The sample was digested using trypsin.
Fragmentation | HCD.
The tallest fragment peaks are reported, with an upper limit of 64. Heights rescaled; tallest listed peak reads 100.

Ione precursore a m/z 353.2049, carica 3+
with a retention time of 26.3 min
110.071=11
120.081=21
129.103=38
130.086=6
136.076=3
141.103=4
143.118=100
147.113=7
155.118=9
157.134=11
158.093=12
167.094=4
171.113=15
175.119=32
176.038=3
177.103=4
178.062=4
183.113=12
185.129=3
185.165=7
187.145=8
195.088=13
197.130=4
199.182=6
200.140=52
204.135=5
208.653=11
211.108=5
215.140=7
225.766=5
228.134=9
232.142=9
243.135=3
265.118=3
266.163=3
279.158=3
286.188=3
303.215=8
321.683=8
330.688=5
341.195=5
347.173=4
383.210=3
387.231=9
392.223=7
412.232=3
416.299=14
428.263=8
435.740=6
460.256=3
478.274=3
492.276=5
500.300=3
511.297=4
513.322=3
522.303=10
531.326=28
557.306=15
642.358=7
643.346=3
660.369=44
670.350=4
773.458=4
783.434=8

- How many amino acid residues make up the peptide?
  It contains 9 residues.

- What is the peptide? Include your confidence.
  GLNLEDIKR (99%)

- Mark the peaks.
  - a2, 143.118
- y1-NH3, 158.093
- b2, 171.113
- y1, 175.119
- y3-NH3(2+), 200.140
- y3(2+), 208.653
- int LE-CO, 215.140
- int LN, 228.134
- int LE, 243.135
- y2-NH3, 286.188
- y2, 303.215
- y5-H2O(2+), 321.683
- y5(2+), 330.688
- y6(2+), 387.231
- y3, 416.299
- y7-NH3(2+), 435.740
- y8-NH3(2+), 492.276
- y4, 531.326
- y5-H2O, 642.358
- y5-NH3, 643.346
- y5, 660.369
- y6, 773.458

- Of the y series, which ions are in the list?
  y1, y2, y3, y4, y5 and y6.

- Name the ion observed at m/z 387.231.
  Assignment for m/z 387.231: y6(2+), i.e. the last 6 residues (LEDIKR), charge 2+.

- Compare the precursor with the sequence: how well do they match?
  From the calculated m/z, 353.2049, an error of +0.1 ppm follows.